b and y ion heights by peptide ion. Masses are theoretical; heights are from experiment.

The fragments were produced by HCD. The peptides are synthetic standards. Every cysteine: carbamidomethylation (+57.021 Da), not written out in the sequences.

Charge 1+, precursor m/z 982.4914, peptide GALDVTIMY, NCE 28
801.417/0.818 "b8"
557.293/0.935 "b6"
456.245/0.633 "b5"
357.177/1.000 "b4"
313.122/0.431 "y2"

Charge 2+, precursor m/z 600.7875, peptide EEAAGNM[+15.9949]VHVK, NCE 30
942.483/0.570 "y9"
871.445/0.757 "y8"
800.408/1.000 "y7"
471.745/0.815 "y9++"
383.240/0.377 "y3"
259.092/0.727 "b2"
246.181/0.344 "y2"
147.113/0.582 "y1"

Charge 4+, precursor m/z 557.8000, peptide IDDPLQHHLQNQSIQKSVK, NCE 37
1409.786/0.147 "y12"
1272.727/0.262 "y11"
1197.601/0.079 "b10"
1159.643/0.192 "y10"
1069.542/0.062 "b9"
1041.540/0.064 "b18++"
1031.584/0.470 "y9"
956.458/0.174 "b8"
943.024/0.305 "y16++"
917.541/0.245 "y8"
894.497/0.326 "y15++"
837.955/0.261 "y14++"
819.400/0.094 "b7"
789.483/1.000 "y7"
773.926/0.594 "y13++"
763.871/0.052 "b13++"
720.355/0.098 "b12++"
705.703/0.075 "y18+++"
705.397/0.619 "y12++"
702.451/0.495 "y6"
667.361/0.070 "y17+++"
656.326/0.126 "b11++"
636.867/0.108 "y11++"
629.018/0.960 "y16+++"
599.304/0.105 "b10++"
596.667/0.116 "y15+++"
589.367/0.633 "y5"
580.325/0.116 "y10++"
535.275/0.070 "b9++"
478.733/0.115 "b8++"
461.308/0.483 "y4"
441.198/0.148 "b4"
357.186/0.058 "b9+++"
344.145/0.274 "b3"
333.213/0.817 "y3"
246.181/0.258 "y2"
229.118/0.712 "b2"
147.113/0.921 "y1"

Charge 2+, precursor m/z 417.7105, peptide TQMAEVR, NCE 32
733.366/0.028 "y6"
605.308/1.000 "y5"
474.267/0.381 "y4"
403.230/0.093 "y3"
361.154/0.005 "b3"
274.187/0.187 "y2"
237.637/0.016 "y4++"
230.114/0.306 "b2"
175.119/0.210 "y1"

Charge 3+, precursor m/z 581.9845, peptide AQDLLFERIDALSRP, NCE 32
836.954/0.027 "y14++"
772.925/1.000 "y13++"
771.436/0.021 "y7"
715.412/0.349 "y12++"
658.870/0.397 "y11++"
658.352/0.035 "y6"
602.328/0.363 "y10++"
543.325/0.096 "y5"
541.298/0.004 "b5"
528.793/0.080 "y9++"
472.288/0.013 "y4"
464.272/0.061 "y8++"
428.214/0.025 "b4"
359.204/0.011 "y3"
315.130/0.148 "b3"
272.172/0.004 "y2"
200.103/0.170 "b2"
116.071/0.023 "y1"

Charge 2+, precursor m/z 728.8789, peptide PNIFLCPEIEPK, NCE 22
1213.592/0.250 "b10"
1132.571/0.660 "y9"
985.502/0.508 "y8"
872.418/0.690 "y7"
745.370/0.371 "b6"
712.388/0.578 "y6"
680.352/0.122 "y11++"
585.340/0.530 "b5"
472.255/0.423 "b4"
373.208/0.172 "y3"
325.187/1.000 "b3"
244.166/0.562 "y2"
212.103/0.920 "b2"
147.113/0.219 "y1"

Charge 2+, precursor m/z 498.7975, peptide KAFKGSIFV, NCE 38
879.509/0.139 "b8"
868.493/0.048 "y8"
797.456/0.058 "y7"
732.440/0.415 "b7"
650.387/0.059 "y6"
619.356/0.275 "b6"
532.324/0.096 "b5"
475.303/0.214 "b4"
399.231/0.247 "y7++"
347.208/0.282 "b3"
265.155/1.000 "y2"
200.139/0.112 "b2"
118.086/0.628 "y1"

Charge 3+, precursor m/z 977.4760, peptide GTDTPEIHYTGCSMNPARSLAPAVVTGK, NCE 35
1916.968/0.052 "y19"
1386.676/0.071 "y26++"
1313.623/0.078 "b25++"
1266.753/0.110 "y13"
1214.555/0.120 "b23++"
1172.522/0.041 "b11"
1165.591/0.042 "y22++"
1130.510/0.192 "b21++"
1115.500/0.037 "b10"
1109.049/0.052 "y21++"
1094.991/0.076 "b20++"
958.988/0.047 "y19++"
851.389/0.147 "b8"
714.330/0.052 "b7"
671.409/0.228 "y7"
601.246/0.136 "b6"
503.319/0.060 "y5"
404.250/0.319 "y4"
375.151/0.252 "b4"
305.182/1.000 "y3"
274.103/0.119 "b3"
204.134/0.961 "y2"
159.076/0.133 "b2"
147.113/0.531 "y1"

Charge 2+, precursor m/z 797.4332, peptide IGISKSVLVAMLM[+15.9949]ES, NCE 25
1359.774/0.080 "b13"
1310.669/0.046 "y12"
1223.637/0.011 "y11"
1212.738/0.366 "b12"
1099.654/0.442 "b11"
1095.542/0.012 "y10"
968.614/0.470 "b10"
909.442/0.119 "y8"
897.577/1.000 "b9"
798.508/0.321 "b8"
796.358/0.182 "y7"
744.912/0.204 "b14++"
712.380/0.019 "y13++"
697.290/0.647 "y6"
685.424/0.208 "b7"
680.391/0.228 "b13++"
655.838/0.011 "y12++"
626.252/0.282 "y5"
606.873/0.225 "b12++"
586.356/0.046 "b6"
550.331/0.218 "b11++"
499.324/0.057 "b5"
495.212/0.360 "y4"
484.811/0.126 "b10++"
382.128/0.592 "y3"
371.229/0.024 "b4"
284.197/0.030 "b3"
235.092/0.071 "y2"
171.113/0.010 "b2"

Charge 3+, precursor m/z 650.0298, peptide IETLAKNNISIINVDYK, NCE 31
1292.684/0.130 "y11"
951.515/1.000 "y8"
884.484/0.460 "b8"
864.483/0.319 "y7"
853.478/0.469 "y15++"
751.398/0.715 "y6"
710.893/0.142 "y12++"
638.314/0.581 "y5"
542.803/0.089 "b10++"
524.271/0.140 "y4"
442.745/0.076 "b8++"
425.203/0.240 "y3"
344.182/0.114 "b3"
310.176/0.389 "y2"
243.134/0.741 "b2"
147.113/0.512 "y1"

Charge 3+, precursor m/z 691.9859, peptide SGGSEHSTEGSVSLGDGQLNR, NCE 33
1202.492/0.055 "b13"
1115.460/0.065 "b12"
1016.392/0.209 "b11"
959.490/0.380 "y9"
929.360/0.113 "b10"
760.371/0.270 "y15++"
759.374/1.000 "y7"
702.353/0.208 "y6"
642.248/0.044 "b7"
601.750/0.076 "b13++"
587.326/0.385 "y5"
558.234/0.029 "b12++"
555.216/0.064 "b6"
530.305/0.057 "y4"
508.699/0.061 "b11++"
436.733/0.047 "y8++"
418.157/0.028 "b5"
402.246/0.087 "y3"
289.162/0.055 "y2"
175.119/0.106 "y1"
145.061/0.037 "b2"

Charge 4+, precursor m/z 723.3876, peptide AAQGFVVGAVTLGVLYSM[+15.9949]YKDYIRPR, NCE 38
1159.122/0.176 "y20++"
1110.605/0.388 "y8"
1109.588/0.285 "y19++"
1045.559/0.248 "y17++"
996.025/0.536 "y16++"
945.501/0.276 "y15++"
900.494/0.211 "b10"
888.959/0.857 "y14++"
860.448/0.170 "y13++"
819.447/0.223 "y6"
810.914/0.574 "y12++"
801.425/0.322 "b9"
754.372/0.513 "y11++"
730.388/0.201 "b8"
704.420/0.685 "y5"
672.840/0.295 "y10++"
574.298/0.322 "b6"
555.806/0.108 "y8++"
475.230/0.107 "b5"
474.275/0.144 "y7++"
272.172/0.483 "y2"
271.140/0.101 "b3"
175.119/0.550 "y1"
143.081/0.098 "b2"
136.074/1.000 "Imm-Y"

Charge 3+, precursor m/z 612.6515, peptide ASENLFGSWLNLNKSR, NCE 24
1321.701/0.003 "y11"
1174.633/0.007 "y10"
1117.611/0.002 "y9"
1030.579/0.003 "y8"
882.955/0.065 "y15++"
844.500/0.010 "y7"
839.439/0.225 "y14++"
831.418/0.032 "b15++"
806.368/0.001 "b8"
774.918/0.311 "y13++"
731.416/0.024 "y6"
719.336/0.002 "b7"
717.896/0.204 "y12++"
662.314/0.022 "b6"
661.354/1.000 "y11++"
617.373/0.006 "y5"
587.820/0.551 "y10++"
559.309/0.055 "y9++"
515.793/0.030 "y8++"
515.246/0.095 "b5"
504.289/0.014 "y4"
422.754/0.011 "y7++"
402.162/0.048 "b4"
390.246/0.004 "y3"
366.212/0.013 "y6++"
309.190/0.003 "y5++"
288.119/0.017 "b3"
262.151/0.007 "y2"
252.648/0.002 "y4++"
175.119/0.004 "y1"
159.076/0.093 "b2"